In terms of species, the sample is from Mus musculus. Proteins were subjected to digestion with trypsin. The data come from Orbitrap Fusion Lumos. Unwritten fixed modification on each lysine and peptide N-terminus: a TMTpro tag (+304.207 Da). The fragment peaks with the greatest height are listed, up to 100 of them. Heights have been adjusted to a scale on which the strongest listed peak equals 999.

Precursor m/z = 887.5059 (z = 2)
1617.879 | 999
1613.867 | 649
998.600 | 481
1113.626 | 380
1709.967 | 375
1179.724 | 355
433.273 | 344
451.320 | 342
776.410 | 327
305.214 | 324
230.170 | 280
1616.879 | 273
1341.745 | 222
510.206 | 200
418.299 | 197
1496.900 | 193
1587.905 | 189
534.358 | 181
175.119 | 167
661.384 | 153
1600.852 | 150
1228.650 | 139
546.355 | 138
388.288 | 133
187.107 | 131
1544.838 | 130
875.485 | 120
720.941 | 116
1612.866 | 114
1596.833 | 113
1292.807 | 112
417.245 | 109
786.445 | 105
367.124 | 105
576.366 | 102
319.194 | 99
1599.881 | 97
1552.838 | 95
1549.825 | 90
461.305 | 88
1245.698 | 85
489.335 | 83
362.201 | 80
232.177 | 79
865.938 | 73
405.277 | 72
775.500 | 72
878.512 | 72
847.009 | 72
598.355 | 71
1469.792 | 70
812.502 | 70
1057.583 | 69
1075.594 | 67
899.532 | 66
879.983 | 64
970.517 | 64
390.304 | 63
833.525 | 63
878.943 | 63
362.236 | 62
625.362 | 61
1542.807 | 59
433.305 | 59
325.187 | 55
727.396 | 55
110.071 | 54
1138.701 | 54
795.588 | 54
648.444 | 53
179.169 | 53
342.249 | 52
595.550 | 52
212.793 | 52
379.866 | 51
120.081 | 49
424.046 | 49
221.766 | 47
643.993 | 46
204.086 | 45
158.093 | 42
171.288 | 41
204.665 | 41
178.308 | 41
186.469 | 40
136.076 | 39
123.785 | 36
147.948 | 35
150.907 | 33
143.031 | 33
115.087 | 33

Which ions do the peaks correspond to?
187.107 = y2 +PA, 786.445 = y8, 899.532 = y9 +L, 998.600 = y10 +V, 1113.626 = y11 +D, 1228.650 = y12 +D, 1341.745 = y13 +I, 433.273 = b1 +Q, 546.355 = b2 +I, 661.384 = b3 +D, 776.410 = b4 +D, 875.485 = b5 +V, 1075.594 = b7 +LS, 1245.698 = b9 +VA, 1587.905 = b12 +SVR, 1057.583 = b7-H2O, 405.277 = a1, 305.214 = cleaved tag

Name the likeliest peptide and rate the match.
QIDDVLSVASVRPA - very strong, 99%

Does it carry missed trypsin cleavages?
No missed cleavages.

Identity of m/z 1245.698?
m/z 1245.698 is due to b9, that is, the first 9 residues (QIDDVLSVA), charge 1+.